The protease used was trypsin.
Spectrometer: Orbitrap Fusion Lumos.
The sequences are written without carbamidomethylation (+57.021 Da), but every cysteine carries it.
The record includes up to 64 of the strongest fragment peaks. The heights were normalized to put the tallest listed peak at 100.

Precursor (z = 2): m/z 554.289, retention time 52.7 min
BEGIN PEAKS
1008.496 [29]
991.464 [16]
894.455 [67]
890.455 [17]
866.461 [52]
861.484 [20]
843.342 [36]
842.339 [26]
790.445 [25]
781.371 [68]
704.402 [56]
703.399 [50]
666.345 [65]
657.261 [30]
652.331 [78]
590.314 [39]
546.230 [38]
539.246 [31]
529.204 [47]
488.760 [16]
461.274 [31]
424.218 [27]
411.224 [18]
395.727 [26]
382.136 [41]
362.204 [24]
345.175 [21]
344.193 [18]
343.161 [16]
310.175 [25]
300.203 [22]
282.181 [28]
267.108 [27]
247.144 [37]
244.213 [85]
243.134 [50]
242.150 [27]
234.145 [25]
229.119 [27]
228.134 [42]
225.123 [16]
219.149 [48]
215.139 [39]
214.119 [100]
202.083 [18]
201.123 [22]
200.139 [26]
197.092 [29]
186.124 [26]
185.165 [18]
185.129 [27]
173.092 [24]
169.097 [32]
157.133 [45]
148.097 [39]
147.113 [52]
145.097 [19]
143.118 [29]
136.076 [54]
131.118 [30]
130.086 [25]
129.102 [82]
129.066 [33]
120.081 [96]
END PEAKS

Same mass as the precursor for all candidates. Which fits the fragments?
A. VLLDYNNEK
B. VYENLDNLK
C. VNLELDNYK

C; VNLELDNYK.

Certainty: 0.99
Ions assigned:
| m/z | ion |
|---|---|
| 147.11 | y1 |
| 310.18 | y2 |
| 424.22 | y3 |
| 539.25 | y4 |
| 652.33 | y5 |
| 781.37 | y6 |
| 894.46 | y7 |
| 1008.50 | y8 |
| 214.12 | b2 |
| 129.10 | y1-H2O |
| 130.09 | y1-NH3 |
| 991.46 | y8-NH3 |
| 197.09 | b2-NH3 |
| 666.35 | b6-H2O |
| 186.12 | a2 |
| 343.16 | internal-LDN |
| 136.08 | imm(Y) |
Another precursor seems to contribute: HEDFQQGILEVQSK [z=3] - y2 234.15, b2 267.11, y3 362.20, b3 382.14, y4 461.27, b4 529.20, y5 590.31, b5 657.26, y6 703.40, b7 842.34